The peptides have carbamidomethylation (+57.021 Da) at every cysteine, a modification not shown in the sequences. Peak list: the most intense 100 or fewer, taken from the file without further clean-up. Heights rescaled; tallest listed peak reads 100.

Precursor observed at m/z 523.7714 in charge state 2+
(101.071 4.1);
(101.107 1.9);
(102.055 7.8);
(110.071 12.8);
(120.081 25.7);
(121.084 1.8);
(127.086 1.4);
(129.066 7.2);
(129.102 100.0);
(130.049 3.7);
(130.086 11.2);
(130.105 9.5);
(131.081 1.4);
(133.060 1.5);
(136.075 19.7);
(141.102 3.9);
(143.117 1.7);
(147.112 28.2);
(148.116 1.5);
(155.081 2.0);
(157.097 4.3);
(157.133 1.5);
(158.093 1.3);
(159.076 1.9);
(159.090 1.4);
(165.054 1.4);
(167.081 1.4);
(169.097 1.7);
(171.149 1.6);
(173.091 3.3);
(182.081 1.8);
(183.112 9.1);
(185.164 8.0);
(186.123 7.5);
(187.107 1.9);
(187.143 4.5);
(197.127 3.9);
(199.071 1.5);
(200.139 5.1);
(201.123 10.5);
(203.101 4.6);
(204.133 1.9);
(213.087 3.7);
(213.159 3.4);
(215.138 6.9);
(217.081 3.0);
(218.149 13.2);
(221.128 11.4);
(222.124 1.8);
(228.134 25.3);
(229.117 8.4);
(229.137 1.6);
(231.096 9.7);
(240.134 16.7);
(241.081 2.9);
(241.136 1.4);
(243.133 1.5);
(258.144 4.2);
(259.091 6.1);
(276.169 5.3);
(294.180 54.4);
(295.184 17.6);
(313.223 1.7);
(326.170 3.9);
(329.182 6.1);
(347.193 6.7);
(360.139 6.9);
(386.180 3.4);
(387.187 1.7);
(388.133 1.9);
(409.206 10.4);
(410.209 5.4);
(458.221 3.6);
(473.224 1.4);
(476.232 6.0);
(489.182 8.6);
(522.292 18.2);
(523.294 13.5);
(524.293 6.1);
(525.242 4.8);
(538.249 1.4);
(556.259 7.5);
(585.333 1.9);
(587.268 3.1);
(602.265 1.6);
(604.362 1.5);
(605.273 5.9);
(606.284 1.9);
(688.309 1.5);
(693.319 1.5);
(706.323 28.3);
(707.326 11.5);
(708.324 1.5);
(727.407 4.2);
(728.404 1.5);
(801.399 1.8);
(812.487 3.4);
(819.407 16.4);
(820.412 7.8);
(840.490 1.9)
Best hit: AGVITEEEKA
Match confidence: 99%
PTMs: none | Chemical formula: C44H75N11O18 | Monoisotopic mass: 1045.5292 Da | Precursor error: -0.9 ppm | Cleavages seen: 7 of 9 | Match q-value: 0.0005 | From protein: UPF0291 protein YnzC (ynzC, O31818) | Protein positions: 19-28 | Species: Bacillus subtilis | Measured neutral mass: 1045.528 Da | Order taken from the database: A1-G2, K9-A10
Identified fragments: y6 (706.323), b3 (228.134), y7 (819.407), y2 (218.149), y6 isotope (707.326), y2-NH3 (201.123), TEEE internal (489.182), y7 isotope (820.412), Imm-E (102.055), b2 (129.066), TEE internal (360.139), y3 (347.193), y3-H2O (329.182), y4 (476.232), y5 (605.273), a3 (200.139), a2 (101.071), y4-H2O (458.221), y5-H2O (587.268), EEE internal (388.133), Imm-K (101.107), y7-H2O (801.399), EEK internal (387.187), b3 isotope (229.137), y6 2nd isotope (708.324), y6-H2O (688.309), ITEE internal (473.224)

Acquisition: The sample material stems from Bacillus subtilis subsp. subtilis str. 168. Sample details: strain: 168 trp+; material: cells (intracellular proteins); extract: Lys-C digest; method: Q Exactive, HCD. Fragmentation type: HCD.